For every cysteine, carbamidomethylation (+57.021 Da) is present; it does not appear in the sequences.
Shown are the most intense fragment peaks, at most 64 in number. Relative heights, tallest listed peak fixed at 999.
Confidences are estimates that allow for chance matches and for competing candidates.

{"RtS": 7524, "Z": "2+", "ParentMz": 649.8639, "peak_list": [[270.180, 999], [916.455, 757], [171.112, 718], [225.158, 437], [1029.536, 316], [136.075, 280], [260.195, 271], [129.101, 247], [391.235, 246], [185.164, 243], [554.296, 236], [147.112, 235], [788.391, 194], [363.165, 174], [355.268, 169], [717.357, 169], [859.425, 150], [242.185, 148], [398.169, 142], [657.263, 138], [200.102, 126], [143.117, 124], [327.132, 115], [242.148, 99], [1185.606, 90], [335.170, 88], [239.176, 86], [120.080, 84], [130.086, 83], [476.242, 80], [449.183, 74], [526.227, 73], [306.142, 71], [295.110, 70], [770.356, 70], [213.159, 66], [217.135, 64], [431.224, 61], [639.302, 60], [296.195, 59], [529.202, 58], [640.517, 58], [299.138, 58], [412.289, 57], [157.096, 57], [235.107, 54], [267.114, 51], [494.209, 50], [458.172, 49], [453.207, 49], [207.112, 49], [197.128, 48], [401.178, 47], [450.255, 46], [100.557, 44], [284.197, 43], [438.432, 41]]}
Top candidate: LGVLGAAYYMLK
Confidence in the match: confident
Alternatives: -
Chemical formula: C62H99N13O15S
Error: +2.2 ppm
Intensity explained: 75%
Bond coverage: 10 of 11
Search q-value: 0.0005
Neutral mass: 1297.713 Da
Stretches of unproven order: L1-G2
Fragment annotation:
129.101  y1-H2O
130.086  y1-NH3
136.075  Imm-Y
143.117  a2
147.112  y1
157.096  int GV
171.112  b2
185.164  int VL-CO
200.102  int GAA
207.112  int AY-CO
213.159  int VL
235.107  int AY
242.148  int LGA
242.185  a3
260.195  y2
267.114  int YM-CO
270.180  b3
295.110  int YM
299.138  int YY-CO
306.142  int AAY
327.132  int YY
363.165  int GAAY
391.235  y3
398.169  int AYY
458.172  int YYM
554.296  y4
717.357  y5
788.391  y6
859.425  y7
916.455  y8
1029.536  y9

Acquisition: Digestion protease: trypsin. Which instrument and fragmentation? Q Exactive and HCD.